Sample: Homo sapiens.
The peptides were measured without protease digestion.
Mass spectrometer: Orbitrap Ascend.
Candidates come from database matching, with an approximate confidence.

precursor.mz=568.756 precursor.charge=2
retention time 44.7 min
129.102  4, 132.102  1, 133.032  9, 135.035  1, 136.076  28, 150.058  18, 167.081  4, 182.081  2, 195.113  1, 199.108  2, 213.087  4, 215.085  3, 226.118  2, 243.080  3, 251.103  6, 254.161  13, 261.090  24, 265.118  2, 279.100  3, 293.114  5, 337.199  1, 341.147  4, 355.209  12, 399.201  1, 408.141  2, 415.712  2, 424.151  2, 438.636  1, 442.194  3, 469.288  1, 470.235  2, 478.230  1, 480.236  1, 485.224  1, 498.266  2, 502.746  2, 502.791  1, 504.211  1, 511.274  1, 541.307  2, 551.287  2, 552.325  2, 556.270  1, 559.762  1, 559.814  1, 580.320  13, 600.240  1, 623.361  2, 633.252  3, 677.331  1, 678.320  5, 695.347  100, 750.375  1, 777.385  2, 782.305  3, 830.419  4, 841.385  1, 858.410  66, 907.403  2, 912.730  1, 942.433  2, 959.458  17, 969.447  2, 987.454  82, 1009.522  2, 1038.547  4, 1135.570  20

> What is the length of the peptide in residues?
Residue count: 9.

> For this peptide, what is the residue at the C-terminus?
Residue: methionine (M).

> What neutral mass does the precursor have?
(m/z − 1.00728) × 2 = 1135.497 Da.

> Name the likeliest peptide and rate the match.
RPTPQDYEM 99%

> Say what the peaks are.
{"imm. Y": 136.076, "y1": 150.058, "PT internal": 199.108, "PQ internal": 226.118, "b2": 254.161, "y2-H2O": 261.090, "YE-CO internal": 265.118, "y2": 279.100, "YE internal": 293.114, "b3-H2O": 337.199, "PQD internal": 341.147, "b3": 355.209, "DYE internal": 408.141, "y3-H2O": 424.151, "TPQD internal": 442.194, "b8-H2O^2": 485.224, "PQDY internal": 504.211, "a5": 552.325, "b5": 580.320, "PQDYE internal": 633.252, "b6-H2O": 677.331, "b6-NH3": 678.320, "b6": 695.347, "y6": 782.305, "a7": 830.419, "b7-NH3": 841.385, "b7": 858.410, "a8": 959.458, "b8-H2O": 969.447, "b8": 987.454}